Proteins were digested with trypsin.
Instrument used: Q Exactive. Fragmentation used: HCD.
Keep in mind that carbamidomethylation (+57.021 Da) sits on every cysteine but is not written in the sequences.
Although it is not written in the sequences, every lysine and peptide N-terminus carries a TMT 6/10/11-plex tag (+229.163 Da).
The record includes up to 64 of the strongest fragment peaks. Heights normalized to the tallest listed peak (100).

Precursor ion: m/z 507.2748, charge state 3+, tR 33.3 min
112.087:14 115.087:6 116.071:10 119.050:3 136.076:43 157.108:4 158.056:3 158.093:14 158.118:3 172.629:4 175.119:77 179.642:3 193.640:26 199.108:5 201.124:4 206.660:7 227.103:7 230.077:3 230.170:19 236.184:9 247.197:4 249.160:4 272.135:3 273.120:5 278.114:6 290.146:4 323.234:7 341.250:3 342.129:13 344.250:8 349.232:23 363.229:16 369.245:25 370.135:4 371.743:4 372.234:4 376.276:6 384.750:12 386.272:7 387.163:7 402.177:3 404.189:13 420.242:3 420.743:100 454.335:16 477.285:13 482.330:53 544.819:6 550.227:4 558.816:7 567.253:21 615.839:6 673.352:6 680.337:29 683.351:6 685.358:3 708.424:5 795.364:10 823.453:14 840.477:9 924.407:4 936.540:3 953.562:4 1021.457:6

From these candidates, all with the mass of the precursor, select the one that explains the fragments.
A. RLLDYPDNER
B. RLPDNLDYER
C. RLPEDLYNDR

C

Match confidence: very strong, 99%
Ion assignments:
| m/z | ion |
|---|---|
| 175.12 | y1 |
| 290.15 | y2 |
| 404.19 | y3 |
| 567.25 | y4 |
| 680.34 | y5 |
| 795.36 | y6 |
| 924.41 | y7 |
| 1021.46 | y8 |
| 386.27 | b1 |
| 193.64 | b1²⁺ |
| 363.23 | b4²⁺ |
| 840.48 | b5 |
| 420.74 | b5²⁺ |
| 953.56 | b6 |
| 477.29 | b6²⁺ |
| 558.82 | b7²⁺ |
| 615.84 | b8²⁺ |
| 673.35 | b9²⁺ |
| 157.11 | y1-H2O |
| 158.09 | y1-NH3 |
| 272.14 | y2-H2O |
| 273.12 | y2-NH3 |
| 387.16 | y3-NH3 |
| 550.23 | y4-NH3 |
| 482.33 | b2-NH3 |
| 708.42 | b4-NH3 |
| 823.45 | b5-NH3 |
| 936.54 | b6-NH3 |
| 199.11 | internal-PE-CO |
| 227.10 | internal-PE |
| 230.08 | internal-ND |
| 278.11 | internal-YN |
| 342.13 | internal-PED |
| 112.09 | imm(R-NH3) |
| 136.08 | imm(Y) |
| 230.17 | cleaved tag |